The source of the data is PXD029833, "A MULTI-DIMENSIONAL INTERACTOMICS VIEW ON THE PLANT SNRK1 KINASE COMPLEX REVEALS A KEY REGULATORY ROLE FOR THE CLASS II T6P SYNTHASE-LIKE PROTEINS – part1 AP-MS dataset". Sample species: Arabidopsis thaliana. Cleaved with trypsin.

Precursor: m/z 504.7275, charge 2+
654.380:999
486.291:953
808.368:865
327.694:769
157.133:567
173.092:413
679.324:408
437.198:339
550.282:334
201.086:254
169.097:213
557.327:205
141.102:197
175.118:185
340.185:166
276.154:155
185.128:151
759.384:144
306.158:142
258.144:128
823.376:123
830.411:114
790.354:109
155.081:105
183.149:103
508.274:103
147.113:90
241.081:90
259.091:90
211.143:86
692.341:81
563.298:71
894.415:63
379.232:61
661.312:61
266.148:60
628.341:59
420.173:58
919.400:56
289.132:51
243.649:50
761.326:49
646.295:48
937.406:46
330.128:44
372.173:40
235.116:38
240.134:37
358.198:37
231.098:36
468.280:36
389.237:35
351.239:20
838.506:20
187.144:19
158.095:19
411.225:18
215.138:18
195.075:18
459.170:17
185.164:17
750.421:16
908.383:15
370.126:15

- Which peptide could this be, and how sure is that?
  AEEEIMMR [0.99]

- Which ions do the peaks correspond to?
  - 175.118: y1
- 306.158: y2
- 437.198: y3
- 550.282: y4
- 679.324: y5
- 808.368: y6
- 937.406: y7
- 201.086: b2
- 330.128: b3
- 459.170: b4
- 289.132: y2-NH3
- 420.173: y3-NH3
- 661.312: y5-H2O
- 790.354: y6-H2O
- 919.400: y7-H2O
- 173.092: a2
- 372.173: internal-EEI

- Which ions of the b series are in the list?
  b2, b3 and b4.

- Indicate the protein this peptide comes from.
  Protein FLX-like 1 (FLXL1, Q93V84), residues 121 to 128 (other genes whose proteins hold it: 3).